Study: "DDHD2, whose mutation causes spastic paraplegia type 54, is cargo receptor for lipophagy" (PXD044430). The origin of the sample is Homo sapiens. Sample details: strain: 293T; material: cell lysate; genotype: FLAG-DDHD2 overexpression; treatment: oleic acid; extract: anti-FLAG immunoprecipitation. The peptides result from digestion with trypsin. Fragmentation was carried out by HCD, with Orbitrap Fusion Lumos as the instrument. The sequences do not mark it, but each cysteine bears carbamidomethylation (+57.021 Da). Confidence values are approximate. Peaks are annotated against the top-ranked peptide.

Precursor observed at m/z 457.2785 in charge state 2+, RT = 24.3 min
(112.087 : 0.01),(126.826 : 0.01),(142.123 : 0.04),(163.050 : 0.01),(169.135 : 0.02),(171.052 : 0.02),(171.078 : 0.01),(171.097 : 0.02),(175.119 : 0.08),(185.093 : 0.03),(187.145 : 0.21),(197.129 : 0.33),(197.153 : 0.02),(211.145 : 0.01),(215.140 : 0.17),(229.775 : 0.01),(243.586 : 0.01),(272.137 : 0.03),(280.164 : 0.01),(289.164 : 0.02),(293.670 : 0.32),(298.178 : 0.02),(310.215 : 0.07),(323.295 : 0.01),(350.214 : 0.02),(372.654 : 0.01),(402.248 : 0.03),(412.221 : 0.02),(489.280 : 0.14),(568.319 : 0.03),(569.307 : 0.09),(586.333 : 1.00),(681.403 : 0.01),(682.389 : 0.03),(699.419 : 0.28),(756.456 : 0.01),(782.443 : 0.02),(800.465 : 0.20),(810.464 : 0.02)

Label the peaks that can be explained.
y5 586.333; b2-H2O 197.129; y5++ 293.670; y6 699.419; a2 187.145; y7 800.465; b2 215.140; y4 489.280; y5-NH3 569.307; y1 175.119; b3-H2O 310.215; y3 402.248; y2-NH3 272.137; y5-H2O 568.319; internal PS 185.093; y6-NH3 682.389; y2 289.164; y6++ 350.214; internal LPS 298.178; internal PSIN 412.221; internal LP 211.145; y6-H2O 681.403; R-NH3 immonium 112.087

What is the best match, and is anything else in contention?
ITLPSINR
Probability: 99%
Also possible: -

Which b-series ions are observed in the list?
b2.

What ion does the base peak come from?
m/z 586.333 is assigned as y5, that is, the last 5 residues (PSINR), charge 1+.

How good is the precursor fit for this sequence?
Against the calculated m/z of 457.2769, the error is +3.5 ppm.

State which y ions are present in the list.
y1, y2, y3, y4, y5, y6 and y7.